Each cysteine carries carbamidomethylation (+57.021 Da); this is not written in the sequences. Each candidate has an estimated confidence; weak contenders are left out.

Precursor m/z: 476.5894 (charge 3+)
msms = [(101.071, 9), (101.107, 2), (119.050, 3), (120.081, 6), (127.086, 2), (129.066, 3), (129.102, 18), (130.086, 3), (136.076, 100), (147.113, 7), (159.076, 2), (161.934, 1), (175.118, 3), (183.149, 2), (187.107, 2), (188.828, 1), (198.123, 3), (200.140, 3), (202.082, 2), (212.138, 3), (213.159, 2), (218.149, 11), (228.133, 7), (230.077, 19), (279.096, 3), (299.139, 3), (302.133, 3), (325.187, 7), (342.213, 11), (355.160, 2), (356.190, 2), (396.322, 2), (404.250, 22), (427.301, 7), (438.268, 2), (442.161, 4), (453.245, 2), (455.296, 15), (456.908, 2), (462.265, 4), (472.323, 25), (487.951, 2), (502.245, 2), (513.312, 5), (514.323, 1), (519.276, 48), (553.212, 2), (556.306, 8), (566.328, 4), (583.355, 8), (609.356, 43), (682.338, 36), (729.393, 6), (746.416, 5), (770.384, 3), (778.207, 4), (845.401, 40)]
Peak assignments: 101.071 imm. Q; 101.107 a1; 129.102 y1-H2O; 130.086 y1-NH3; 136.076 imm. Y; 147.113 y1; 159.076 int SA; 187.107 int VS; 200.140 y2-H2O; 218.149 y2; 228.133 int NI; 279.096 int YD; 302.133 int DVS; 325.187 b3-NH3; 342.213 b3; 356.190 int NIQ; 404.250 y4; 427.301 a4; 438.268 b4-NH3; 442.161 int YYD; 455.296 b4; 502.245 y5-NH3; 519.276 y5; 566.328 b5-NH3; 583.355 b5; 682.338 y6; 729.393 b6-NH3; 746.416 b6; 845.401 y7
Plausible peptides:
#1 KVNIQYYDVSAK | near certain, 99%
Modifications: none; Elemental formula: C65H102N16O20; Share of listed intensity explained: 71%; Backbone bonds with an ion: 8 of 11; From protein: GTP-binding nuclear protein (ran_A14, Q3SDI8); Position in protein: 143-154; Species: Paramecium tetraurelia; Residues the ladder does not order: K1-N3, V9-S10

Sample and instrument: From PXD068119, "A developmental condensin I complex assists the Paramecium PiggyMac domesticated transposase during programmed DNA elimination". The sample comes from Paramecium tetraurelia. The enzyme used for digestion was trypsin. Data were collected on timsTOF Pro 2.